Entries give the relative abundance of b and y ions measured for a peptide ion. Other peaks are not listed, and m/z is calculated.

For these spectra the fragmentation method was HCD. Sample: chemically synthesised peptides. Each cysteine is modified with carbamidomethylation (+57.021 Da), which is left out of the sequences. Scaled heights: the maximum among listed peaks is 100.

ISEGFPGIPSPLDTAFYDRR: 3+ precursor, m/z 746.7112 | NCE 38
166.114	5	y2++
175.119	83	y1
201.123	50	b2
331.220	93	y2
387.187	13	b4
414.212	18	y6++
446.247	7	y3
464.735	25	y7++
627.317	47	y10++
670.833	11	y11++
719.360	100	y12++
775.902	11	y13++
804.412	20	y14++
852.939	76	y15++
928.464	29	y7
985.499	7	b10
1437.712	10	y12

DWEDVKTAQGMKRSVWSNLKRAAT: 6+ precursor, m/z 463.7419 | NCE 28
120.066	17	y1
302.114	19	b2
387.235	4	y7++
418.241	4	y4
430.751	3	y8++
431.156	3	b3
463.597	100	y12+++
506.295	10	y13+++
523.791	8	y9++
546.336	10	y5
568.982	45	y15+++
611.669	22	y16+++
635.348	16	y17+++
669.030	19	y18+++
711.729	6	y19+++

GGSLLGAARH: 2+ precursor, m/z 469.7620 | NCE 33
115.050	1	b2
156.077	23	y1
202.082	16	b3
256.140	1	y5++
312.178	2	y2
312.682	4	y6++
315.166	12	b4
369.224	1	y7++
383.215	8	y3
412.741	1	y8++
428.250	2	b5
454.252	10	y4
511.274	100	y5
624.358	57	y6
737.442	4	y7
783.447	3	b9
824.474	1	y8

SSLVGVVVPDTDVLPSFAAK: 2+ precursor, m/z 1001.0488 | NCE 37
147.113	3	y1
175.071	3	b2
218.150	5	y2
288.155	17	b3
289.187	8	y3
387.224	8	b4
436.255	7	y4
444.245	16	b5
523.287	4	y5
543.314	17	b6
620.340	100	y6
630.827	1	y12++
642.382	4	b7
733.424	17	y7
832.493	5	y8
947.520	2	y9
1048.567	4	y10
1163.594	1	y11
1260.647	19	y12
1359.715	4	y13
1458.784	2	y14

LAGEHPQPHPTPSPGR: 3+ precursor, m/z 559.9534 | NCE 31
175.119	5	y1
185.128	13	b2
242.150	6	b3
257.143	15	y5++
329.193	3	y3
356.193	28	y7++
367.185	5	b7++
371.193	3	b4
415.711	1	b8++
416.225	3	y4
424.722	5	y8++
473.249	19	y9++
484.241	19	b9++
508.251	24	b5
513.278	100	y5
537.278	3	y10++
583.291	10	b11++
585.804	54	y11++
614.326	12	y6
654.334	21	y12++
675.333	2	b13++
711.378	87	y7
733.363	18	b7
747.366	44	y14++
782.884	17	y15++
830.416	9	b8
848.437	2	y8
945.490	21	y9
967.474	43	b9
1170.601	5	y11

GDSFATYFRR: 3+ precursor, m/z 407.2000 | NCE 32
173.056	14	b2
175.119	32	y1
239.648	1	y3++
260.088	2	b3
321.180	6	y4++
371.703	23	y5++
407.222	100	y6++
478.288	3	y3
480.756	32	y7++
524.272	43	y8++
581.786	1	y9++
641.352	6	y4
742.399	4	y5
813.437	3	y6

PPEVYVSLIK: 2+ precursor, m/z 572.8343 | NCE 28
147.113	36	y1
195.113	6	b2
260.197	14	y2
324.155	5	b3
423.224	6	b4
524.308	100	y9++
685.356	9	b6
722.445	9	y6
772.388	13	b7
885.472	19	b8
950.556	12	y8
998.556	16	b9
1047.609	31	y9

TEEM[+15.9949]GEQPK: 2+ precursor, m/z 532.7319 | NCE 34
147.113	17	y1
231.098	100	b2
244.166	95	y2
360.140	16	b3
558.288	88	y5
705.324	31	y6
834.366	78	y7
963.409	11	y8

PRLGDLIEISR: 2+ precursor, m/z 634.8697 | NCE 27
175.119	26	y1
254.161	30	b2
262.151	5	y2
367.245	3	b3
375.235	31	y3
447.756	8	b8++
504.278	7	y4
539.294	100	b5
586.343	12	y10++
617.362	15	y5
652.378	3	b6
730.446	95	y6
765.462	5	b7
845.473	4	y7
894.504	40	b8
902.494	9	y8
1007.588	10	b9
1015.578	30	y9
1094.620	13	b10

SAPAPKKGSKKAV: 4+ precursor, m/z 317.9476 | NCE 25
118.086	3	y1
159.076	20	b2
189.123	4	y2
295.187	2	y6++
314.875	3	y9+++
317.218	4	y3
338.554	3	y10+++
359.235	4	y7++
370.905	100	y11+++
394.584	6	y12+++
423.282	7	y8++
471.808	71	y9++
507.327	34	y10++
532.345	1	y5
555.853	7	y11++
589.367	7	y6
717.462	10	y7
845.557	2	y8
942.609	1	y9

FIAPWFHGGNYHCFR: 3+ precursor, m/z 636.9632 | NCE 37
175.119	22	y1
261.160	43	b2
310.142	3	y4++
322.187	8	y2
332.197	2	b3
482.218	20	y3
505.717	9	y8++
574.246	53	y9++
619.277	20	y4
647.780	17	y10++
740.820	8	y11++
782.340	8	y5
789.346	13	y12++
824.865	8	y13++
896.383	6	y6
953.405	20	y7
1010.426	100	y8
1147.485	45	y9
1294.553	23	y10
1480.633	5	y11